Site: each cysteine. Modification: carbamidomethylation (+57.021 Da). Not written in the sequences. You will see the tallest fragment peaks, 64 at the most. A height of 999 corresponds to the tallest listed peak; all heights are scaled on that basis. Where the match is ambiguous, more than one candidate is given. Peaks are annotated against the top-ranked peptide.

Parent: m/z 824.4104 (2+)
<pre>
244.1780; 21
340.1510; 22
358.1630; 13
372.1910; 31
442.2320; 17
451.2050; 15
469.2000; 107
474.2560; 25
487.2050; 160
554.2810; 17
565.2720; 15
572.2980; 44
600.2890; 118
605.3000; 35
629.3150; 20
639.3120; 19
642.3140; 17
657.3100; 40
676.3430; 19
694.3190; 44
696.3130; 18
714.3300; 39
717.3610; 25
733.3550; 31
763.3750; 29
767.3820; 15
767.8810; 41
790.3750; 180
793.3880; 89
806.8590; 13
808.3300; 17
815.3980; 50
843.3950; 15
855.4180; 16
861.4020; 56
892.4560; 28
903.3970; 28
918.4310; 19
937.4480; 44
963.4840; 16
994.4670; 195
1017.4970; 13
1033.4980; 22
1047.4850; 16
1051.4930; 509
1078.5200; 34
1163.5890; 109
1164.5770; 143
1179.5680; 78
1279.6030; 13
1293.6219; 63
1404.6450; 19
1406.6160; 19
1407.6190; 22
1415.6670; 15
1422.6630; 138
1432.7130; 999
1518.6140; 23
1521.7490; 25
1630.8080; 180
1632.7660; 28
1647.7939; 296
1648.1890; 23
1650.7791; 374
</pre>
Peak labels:
mz,ion
565.2720,y4
694.3190,y5
767.3820,y14++
793.3880,y6
815.3980,precursor-H2O++
855.4180,b9
892.4560,y7
963.4840,y8
1078.5200,y9
1179.5680,y10
1432.7130,y13
1647.7939,precursor
Top hit: NTPGVTDAVVEFNER (very strong, 99%)
Chemical formula: C70H110N20O26 | Error: +9.8 ppm | Explained intensity: 34% | Neutral mass: 1646.806 Da | Order not fixed by the main ion series: P3-V5, F12-R15
Looks chimeric with: EVEEIGGFGQMTQPK [z=2] - b3 358.1630, b4 487.2050, b5 600.2890, b6 657.3100, b7 714.3300, b8 861.4020, y11 1163.5890

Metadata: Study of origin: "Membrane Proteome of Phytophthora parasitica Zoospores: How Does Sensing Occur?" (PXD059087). organism=Phytophthora nicotianae. Experimental condition: material: zoospore flagella membrane fraction; time: zoospore stage; medium: V8 liquid medium, then 2% water agar for 7 days, zoospores released in water; extract: membrane-enriched (Mem-PER), SDS-PAGE gel band in-gel tryptic digest. Digested with trypsin. Run on timsTOF Pro.